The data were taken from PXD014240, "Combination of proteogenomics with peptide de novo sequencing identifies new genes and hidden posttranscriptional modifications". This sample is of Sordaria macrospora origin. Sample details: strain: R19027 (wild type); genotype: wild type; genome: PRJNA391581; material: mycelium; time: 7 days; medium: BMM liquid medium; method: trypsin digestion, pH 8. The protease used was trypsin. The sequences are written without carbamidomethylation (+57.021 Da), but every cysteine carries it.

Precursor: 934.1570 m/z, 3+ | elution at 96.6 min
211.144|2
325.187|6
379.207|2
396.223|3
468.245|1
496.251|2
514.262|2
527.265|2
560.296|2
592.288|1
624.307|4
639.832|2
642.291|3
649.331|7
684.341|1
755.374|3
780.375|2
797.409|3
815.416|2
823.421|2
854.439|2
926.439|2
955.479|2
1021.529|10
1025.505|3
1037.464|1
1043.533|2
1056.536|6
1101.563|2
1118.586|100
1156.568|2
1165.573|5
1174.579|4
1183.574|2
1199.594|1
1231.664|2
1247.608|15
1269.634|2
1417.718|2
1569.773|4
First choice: AAASGGVTTVIDMPLNAIPPTTTLEGFR
Confidence: 90%
Lower-ranked matches: nothing close
Elemental formula: C123H202N32O40S
Calculated monoisotopic mass: 2799.4477 Da
Share of listed intensity explained: 68%
Cleavages seen: 9 of 27
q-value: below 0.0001
Protein: Amidohydrolase-related domain-containing protein (SMACR_08732, A0A8S9A374)
Observed mass: 2799.449 Da
Fragment assignments: 379.207: y3+, 823.421: y7+, 1021.529: y9+, 1118.586: y10+, 1231.664: y11+, 514.262: b7+, 815.416: b10+, 1043.533: b12+, 1174.579: b13+, 1569.773: b17+, 1101.563: y10-NH3+, 496.251: b7-H2O+, 797.409: b10-H2O+, 1156.568: b13-H2O+, 211.144: internal PL, 325.187: internal PLN, 396.223: internal PLNA